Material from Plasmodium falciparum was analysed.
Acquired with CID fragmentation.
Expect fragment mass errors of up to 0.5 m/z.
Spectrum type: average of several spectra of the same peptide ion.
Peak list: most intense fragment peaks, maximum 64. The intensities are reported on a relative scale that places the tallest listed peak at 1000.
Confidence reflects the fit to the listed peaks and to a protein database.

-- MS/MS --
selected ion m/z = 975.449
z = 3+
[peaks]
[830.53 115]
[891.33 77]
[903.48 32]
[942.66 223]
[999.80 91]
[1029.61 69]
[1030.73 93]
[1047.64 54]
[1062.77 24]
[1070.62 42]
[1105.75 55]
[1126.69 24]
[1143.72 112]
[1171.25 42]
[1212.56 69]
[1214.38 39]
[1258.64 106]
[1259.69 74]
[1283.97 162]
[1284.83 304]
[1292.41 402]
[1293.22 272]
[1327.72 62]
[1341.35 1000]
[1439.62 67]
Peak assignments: 942.66 [y8+] | 1029.61 [y9+ +S] | 1143.72 [y10+ +N] | 1258.64 [y11+ +D] | 1105.75 [y19++] | 1212.56 [b10+] | 1439.62 [b12+ +NI] | 891.33 [b15++ +NLD] | 1284.83 [b22++] | 1341.35 [b23++ +I] | 1126.69 [y10-NH3+] | 999.80 [b18-H3PO4++] | 1292.41 [b23-H3PO4++] | 1259.69 [y11+ iso1]
Best match: ALS[Phospho]ESFNHMDNINLDNSILNNMIPK [50%] / ALSES[Phospho]FNHMDNINLDNSILNNMIPK [40%]